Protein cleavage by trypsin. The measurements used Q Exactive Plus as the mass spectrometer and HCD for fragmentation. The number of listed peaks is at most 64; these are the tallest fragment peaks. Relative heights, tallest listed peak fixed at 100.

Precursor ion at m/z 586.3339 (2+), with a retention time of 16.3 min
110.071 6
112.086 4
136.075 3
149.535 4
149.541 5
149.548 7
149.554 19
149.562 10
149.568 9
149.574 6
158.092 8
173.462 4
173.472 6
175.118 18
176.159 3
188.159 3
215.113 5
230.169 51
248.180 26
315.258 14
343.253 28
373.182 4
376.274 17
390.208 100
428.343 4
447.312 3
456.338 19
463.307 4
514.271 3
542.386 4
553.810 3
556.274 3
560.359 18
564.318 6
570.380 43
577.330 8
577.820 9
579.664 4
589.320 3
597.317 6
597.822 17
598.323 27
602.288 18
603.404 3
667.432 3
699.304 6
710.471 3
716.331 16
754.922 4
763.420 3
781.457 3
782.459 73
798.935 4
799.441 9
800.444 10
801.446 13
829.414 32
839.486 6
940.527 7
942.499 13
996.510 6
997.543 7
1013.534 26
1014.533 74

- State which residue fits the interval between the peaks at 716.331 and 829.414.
  Gap 113.083: leucine or isoleucine (L/I), residue mass 113.084.

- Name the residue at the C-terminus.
  Residue: arginine (R).

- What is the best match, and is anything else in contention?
  * [TMT6plex]-LLNPDGTGR - near certain, 99%

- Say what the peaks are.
  112.086 imm(R-NH3); 158.092 y1-NH3; 175.118 y1; 215.113 y2-NH3; 230.169 intact tag; 315.258 a1; 343.253 b1; 373.182 y4-NH3; 390.208 y4; 428.343 a2; 456.338 b2; 542.386 a3; 570.380 b3; 577.330 precursor-H2O²⁺; 577.820 precursor-NH3²⁺; 602.288 y6; 667.432 b4; 699.304 y7-NH3; 716.331 y7; 782.459 b5; 829.414 y8; 839.486 b6; 940.527 b7; 997.543 b8

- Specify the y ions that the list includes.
  y1, y4, y6, y7 and y8.

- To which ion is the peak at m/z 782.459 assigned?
  Ion: b5. m/z: 782.459. Corresponds to the first 5 residues (LLNPD), charge 1+.

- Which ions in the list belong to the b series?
  b1, b2, b3, b4, b5, b6, b7 and b8.

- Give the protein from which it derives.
  Zinc finger domain-containing protein (CTHT_0029700, G0S8F5, Chaetomium thermophilum), residues 783 to 791.